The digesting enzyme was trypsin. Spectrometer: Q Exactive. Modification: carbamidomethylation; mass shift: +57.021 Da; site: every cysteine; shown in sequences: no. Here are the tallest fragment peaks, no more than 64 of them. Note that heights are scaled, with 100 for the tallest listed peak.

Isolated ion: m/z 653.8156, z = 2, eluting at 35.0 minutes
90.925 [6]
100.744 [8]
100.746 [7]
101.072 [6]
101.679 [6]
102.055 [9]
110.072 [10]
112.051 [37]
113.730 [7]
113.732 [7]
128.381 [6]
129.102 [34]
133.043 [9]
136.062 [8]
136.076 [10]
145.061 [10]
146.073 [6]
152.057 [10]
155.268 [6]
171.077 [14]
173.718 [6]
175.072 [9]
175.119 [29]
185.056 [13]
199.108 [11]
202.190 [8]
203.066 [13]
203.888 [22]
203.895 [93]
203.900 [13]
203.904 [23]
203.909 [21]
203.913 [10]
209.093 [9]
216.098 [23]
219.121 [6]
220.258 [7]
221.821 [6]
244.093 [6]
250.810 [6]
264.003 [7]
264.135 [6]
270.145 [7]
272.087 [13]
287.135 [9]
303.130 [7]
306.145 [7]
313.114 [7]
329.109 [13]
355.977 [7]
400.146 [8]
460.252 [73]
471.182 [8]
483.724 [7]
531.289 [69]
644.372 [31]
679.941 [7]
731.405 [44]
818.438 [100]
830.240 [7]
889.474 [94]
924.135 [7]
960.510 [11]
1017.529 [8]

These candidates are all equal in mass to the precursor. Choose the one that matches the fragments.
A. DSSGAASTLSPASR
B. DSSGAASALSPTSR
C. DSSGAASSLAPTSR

C - DSSGAASSLAPTSR.

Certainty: high
What each peak is:
y1: 175.119
y4: 460.252
y5: 531.289
y6: 644.372
y7: 731.405
y8: 818.438
y9: 889.474
y10: 960.510
y11: 1017.529
b2: 203.066
b2-H2O: 185.056
b3-H2O: 272.087
b4-H2O: 329.109
b5-H2O: 400.146
b6-H2O: 471.182
a2: 175.072
internal SG: 145.061
internal PT: 199.108
internal SGA: 216.098
internal APT: 270.145
internal SGAA: 287.135
internal SSGA: 303.130